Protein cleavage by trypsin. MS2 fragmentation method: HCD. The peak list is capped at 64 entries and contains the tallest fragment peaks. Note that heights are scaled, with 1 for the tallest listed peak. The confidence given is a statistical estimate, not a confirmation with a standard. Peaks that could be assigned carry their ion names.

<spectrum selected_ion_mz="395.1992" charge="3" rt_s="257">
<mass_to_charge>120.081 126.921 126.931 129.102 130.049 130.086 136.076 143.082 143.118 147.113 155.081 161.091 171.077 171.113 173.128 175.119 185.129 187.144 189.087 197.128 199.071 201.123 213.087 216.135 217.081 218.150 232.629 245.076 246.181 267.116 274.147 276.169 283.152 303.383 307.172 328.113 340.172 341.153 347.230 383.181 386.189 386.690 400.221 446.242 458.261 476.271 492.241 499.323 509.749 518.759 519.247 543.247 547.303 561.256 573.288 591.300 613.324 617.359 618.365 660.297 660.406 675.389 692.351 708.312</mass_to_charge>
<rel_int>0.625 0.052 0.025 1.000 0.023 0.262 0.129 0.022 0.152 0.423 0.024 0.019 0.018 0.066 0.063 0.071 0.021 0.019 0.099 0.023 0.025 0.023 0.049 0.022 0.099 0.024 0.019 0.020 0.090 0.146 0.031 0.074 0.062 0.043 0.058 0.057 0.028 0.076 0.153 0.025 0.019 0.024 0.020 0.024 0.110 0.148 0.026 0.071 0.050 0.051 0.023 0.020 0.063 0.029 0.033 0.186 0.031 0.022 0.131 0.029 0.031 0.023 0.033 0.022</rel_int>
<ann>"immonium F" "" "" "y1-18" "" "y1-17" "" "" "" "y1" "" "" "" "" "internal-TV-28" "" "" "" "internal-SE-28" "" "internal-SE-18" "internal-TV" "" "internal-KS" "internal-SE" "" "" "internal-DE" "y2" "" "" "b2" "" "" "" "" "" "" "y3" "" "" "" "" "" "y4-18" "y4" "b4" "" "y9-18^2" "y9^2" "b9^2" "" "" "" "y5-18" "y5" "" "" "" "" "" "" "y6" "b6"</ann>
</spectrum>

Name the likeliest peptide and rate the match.
* FKSETDETVK (0.99)

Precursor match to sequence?
Since the calculated m/z is 395.1996, the error works out to -0.9 ppm.

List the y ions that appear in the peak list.
y1, y2, y3, y4, y5, y6 and y9.

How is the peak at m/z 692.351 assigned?
Identity of m/z 692.351: y6 - the last 6 residues (TDETVK), charge 1+.

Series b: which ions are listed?
b2, b4, b6 and b9.